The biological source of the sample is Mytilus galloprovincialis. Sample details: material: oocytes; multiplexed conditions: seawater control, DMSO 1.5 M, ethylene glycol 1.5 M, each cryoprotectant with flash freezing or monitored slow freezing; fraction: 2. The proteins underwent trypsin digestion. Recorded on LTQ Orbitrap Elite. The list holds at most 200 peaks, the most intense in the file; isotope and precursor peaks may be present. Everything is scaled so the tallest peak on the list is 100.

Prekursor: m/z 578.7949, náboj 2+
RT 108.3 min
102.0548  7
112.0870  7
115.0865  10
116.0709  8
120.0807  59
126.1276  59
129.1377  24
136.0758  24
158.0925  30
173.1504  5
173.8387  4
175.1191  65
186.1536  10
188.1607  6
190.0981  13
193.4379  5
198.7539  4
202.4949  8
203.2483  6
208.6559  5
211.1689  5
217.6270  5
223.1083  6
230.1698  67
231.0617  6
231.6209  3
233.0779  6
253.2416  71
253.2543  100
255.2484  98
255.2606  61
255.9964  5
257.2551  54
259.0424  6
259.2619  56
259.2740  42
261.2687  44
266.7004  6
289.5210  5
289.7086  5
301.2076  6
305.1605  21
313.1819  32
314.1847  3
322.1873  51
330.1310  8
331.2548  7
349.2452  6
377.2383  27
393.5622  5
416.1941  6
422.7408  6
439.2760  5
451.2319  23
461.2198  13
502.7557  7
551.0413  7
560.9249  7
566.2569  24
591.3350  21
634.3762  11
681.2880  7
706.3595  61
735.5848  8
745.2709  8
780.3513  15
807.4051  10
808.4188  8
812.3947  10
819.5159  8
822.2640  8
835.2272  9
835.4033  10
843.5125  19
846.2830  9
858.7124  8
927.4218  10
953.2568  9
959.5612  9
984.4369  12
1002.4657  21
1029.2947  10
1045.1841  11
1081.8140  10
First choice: (+229.16)-FVDDEFR - very high
Calculated mass: 1155.5763 Da
Mass error: -0.9 ppm
Share of listed intensity explained: 38%
Backbone bonds with an ion: 6 of 6
Protein match: Uricase (MGAL_10B013622, A0A8B6BN82)
Residues: 167-173
Organism: Mytilus galloprovincialis
Order taken from the database: none
Identified fragments:
ion	m/z
y1	175.12
y2	322.19
y3	451.23
y4	566.26
y5	681.29
y6	780.35
b1	377.24
b3	591.34
b4	706.36
b5	835.40
y1-NH3	158.09
y2-NH3	305.16
a1	349.25
a5	807.41
internal VDD	330.13
Imm-E	102.05
Imm-R-NH3	112.09
Imm-F	120.08
tag ion	230.17
reporter ion	126.13
reporter ion	129.14